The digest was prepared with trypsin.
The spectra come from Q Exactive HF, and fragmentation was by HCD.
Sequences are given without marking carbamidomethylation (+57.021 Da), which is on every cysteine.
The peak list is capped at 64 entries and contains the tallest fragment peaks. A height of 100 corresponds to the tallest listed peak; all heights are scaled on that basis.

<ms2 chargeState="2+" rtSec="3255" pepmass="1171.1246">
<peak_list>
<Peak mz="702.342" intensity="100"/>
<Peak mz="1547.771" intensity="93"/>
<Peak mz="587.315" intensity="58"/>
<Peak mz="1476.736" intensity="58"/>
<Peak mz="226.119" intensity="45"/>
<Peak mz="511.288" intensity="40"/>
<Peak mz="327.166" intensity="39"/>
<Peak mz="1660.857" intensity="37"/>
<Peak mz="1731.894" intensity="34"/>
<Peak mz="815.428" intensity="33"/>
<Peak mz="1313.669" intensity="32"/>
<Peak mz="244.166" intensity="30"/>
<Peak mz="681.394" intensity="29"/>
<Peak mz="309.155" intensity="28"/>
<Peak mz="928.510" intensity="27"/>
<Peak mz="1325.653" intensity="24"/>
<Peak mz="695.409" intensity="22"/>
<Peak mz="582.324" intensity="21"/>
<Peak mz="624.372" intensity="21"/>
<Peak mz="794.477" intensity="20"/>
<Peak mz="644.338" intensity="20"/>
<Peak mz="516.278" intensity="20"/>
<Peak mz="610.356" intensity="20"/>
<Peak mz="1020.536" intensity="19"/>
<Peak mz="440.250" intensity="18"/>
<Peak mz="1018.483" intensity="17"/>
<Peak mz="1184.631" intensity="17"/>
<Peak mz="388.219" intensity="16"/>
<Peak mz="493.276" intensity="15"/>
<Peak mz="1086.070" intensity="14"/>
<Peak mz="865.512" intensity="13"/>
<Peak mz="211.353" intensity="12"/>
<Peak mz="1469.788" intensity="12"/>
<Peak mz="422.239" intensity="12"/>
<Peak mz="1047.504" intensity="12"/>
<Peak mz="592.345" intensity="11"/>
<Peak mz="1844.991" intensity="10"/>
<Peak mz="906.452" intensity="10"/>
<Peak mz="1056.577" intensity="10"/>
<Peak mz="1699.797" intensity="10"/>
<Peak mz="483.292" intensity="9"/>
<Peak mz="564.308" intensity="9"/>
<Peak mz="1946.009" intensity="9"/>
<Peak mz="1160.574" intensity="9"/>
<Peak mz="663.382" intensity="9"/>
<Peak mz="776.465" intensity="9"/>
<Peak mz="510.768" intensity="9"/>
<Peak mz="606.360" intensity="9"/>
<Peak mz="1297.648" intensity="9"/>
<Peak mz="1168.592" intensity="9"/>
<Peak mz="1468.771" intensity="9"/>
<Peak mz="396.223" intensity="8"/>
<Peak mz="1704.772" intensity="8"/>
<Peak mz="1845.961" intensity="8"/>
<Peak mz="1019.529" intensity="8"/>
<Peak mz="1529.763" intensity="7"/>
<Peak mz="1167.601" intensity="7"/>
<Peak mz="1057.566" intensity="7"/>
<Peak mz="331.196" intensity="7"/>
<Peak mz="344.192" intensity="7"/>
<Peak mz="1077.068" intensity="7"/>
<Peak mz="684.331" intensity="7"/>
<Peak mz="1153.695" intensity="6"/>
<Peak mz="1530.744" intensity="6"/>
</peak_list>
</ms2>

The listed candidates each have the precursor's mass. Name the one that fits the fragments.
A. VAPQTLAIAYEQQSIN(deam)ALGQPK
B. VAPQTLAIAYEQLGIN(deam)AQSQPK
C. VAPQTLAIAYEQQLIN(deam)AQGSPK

(C)

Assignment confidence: almost certain
Peak assignments: 226.119 -> int(PQ); 244.166 -> y2; 309.155 -> int(PQT-H2O); 327.166 -> int(PQT); 331.196 -> y3; 388.219 -> y4; 396.223 -> b4; 440.250 -> int(PQTL); 483.292 -> int(QQLI); 511.288 -> int(PQTLA); 516.278 -> y5; 587.315 -> y6; 592.345 -> b6-H2O; 610.356 -> b6; 624.372 -> int(PQTLAI); 663.382 -> b7-H2O; 681.394 -> b7; 684.331 -> y7-H2O; 702.342 -> y7; 776.465 -> b8-H2O; 794.477 -> b8; 815.428 -> y8; 865.512 -> b9; 928.510 -> y9; 1056.577 -> y10; 1077.068 -> y20-H2O++; 1086.070 -> y20++; 1167.601 -> y11-NH3; 1184.631 -> y11; 1313.669 -> y12; 1476.736 -> y13; 1529.763 -> y14-H2O; 1530.744 -> y14-NH3; 1547.771 -> y14; 1660.857 -> y15; 1731.894 -> y16; 1844.991 -> y17; 1946.009 -> y18